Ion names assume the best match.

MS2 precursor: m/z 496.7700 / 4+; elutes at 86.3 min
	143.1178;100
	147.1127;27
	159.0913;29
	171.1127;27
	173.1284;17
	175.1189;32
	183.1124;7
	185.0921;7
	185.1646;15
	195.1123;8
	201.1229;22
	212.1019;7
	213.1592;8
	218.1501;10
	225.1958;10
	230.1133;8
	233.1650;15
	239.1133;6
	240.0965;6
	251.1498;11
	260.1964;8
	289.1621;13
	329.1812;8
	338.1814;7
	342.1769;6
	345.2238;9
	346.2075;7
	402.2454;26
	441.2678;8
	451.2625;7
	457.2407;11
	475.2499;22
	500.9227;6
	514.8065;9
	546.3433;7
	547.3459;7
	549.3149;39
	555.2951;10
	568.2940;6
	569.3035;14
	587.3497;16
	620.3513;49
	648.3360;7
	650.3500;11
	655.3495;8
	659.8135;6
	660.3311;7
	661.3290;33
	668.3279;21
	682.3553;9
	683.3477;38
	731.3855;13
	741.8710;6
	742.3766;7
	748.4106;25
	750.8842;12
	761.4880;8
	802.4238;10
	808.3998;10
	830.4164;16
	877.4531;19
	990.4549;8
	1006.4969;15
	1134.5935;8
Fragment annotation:
175.1189 y_1
289.1621 y_2
402.2454 y_3
549.3149 y_4
620.3513 y_5
748.4106 y_6
877.4531 y_7
1006.4969 y_8
1134.5935 y_9
682.3553 y_11++
750.8842 y_12++
500.9227 y_12+++
171.1127 b_2
731.3855 y_6-NH3
741.8710 y_12-H2O++
143.1178 a_2
173.1284 internal LS-CO
183.1124 internal LS-H2O
185.1646 internal VL-CO
201.1229 internal LS
212.1019 internal TQ-H2O
213.1592 internal VL
230.1133 internal TQ
239.1133 internal HT
251.1498 internal LH
338.1814 internal SLH
742.3766 y_12-H2O++ iso1
Call: AVLSLHTQKEEQAFLNR 99%
Monoisotopic mass: 1983.0538 Da
Error: -1.4 ppm
Matched intensity: 53%
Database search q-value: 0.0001
Protein match: Period circadian protein homolog 1 (Per1, O35973)
Species: Mus musculus
Observed mass: 1983.051 Da

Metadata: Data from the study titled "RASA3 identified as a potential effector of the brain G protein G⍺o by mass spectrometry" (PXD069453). Source species: Mus musculus. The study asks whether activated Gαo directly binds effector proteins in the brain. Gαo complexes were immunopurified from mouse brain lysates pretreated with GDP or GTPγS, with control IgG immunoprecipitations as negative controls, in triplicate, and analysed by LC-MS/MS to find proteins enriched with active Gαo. The proteins underwent trypsin digestion. Run on Q Exactive Plus.